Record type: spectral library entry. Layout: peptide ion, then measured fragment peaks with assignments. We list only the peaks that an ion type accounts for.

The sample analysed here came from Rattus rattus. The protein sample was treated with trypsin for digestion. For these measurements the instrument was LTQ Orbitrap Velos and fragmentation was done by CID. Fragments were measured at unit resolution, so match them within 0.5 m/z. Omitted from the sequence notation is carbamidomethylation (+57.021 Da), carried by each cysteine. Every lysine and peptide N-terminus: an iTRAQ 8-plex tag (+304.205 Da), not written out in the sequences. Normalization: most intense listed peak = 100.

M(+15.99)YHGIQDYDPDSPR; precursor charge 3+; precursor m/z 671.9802
359.36   31 <y3+>
360.35   5 <y3+ isotope>
376.76   7 <b3++>
405.42   18 <b4++>
452.36   9 <b1+>
461.91   8 <b5++>
525.82   12 <b6++>
571.38   100 <y5+>
572.35   26 <y5+ isotope>
583.50   36 <b7++>
615.38   8 <b2+>
686.43   7 <y6+>
722.66   81 <b9++>
752.50   12 <b3+>
753.46   3 <b3+ isotope>
809.56   3 <b4+>
828.70   16 <b11++>
849.50   17 <y7+>
850.50   6 <y7+ isotope>
922.56   7 <b5+>
923.61   4 <b5+ isotope>
964.50   16 <y8+>
965.53   7 <y8+ isotope>
1075.49   6 <y9-NH3+>
1076.49   3 <y9-NH3+ isotope>
1092.54   12 <y9+>
1093.55   6 <y9+ isotope>
1262.58   6 <y11+>
1263.61   4 <y11+ isotope>
ID confidence: 99%

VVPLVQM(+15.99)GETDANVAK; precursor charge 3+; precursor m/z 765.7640
404.44   15 <b1+>
451.43   19 <y1+>
452.41   4 <y1+ isotope>
503.43   36 <b2+>
522.40   58 <y2+>
523.40   12 <y2+ isotope>
621.49   10 <y3+>
622.45   4 <y3+ isotope>
713.50   8 <b4+>
735.56   16 <y4+>
736.62   6 <y4+ isotope>
806.64   6 <y5+>
812.62   18 <b5+>
813.64   7 <b5+ isotope>
887.83   100 <b14++>
897.26   10 <y14++>
921.64   6 <y6+>
940.69   7 <b6+>
941.70   3 <b6+ isotope>
946.81   4 <y15++>
1022.57   5 <y7+>
1087.71   4 <b7+>
ID confidence: 99%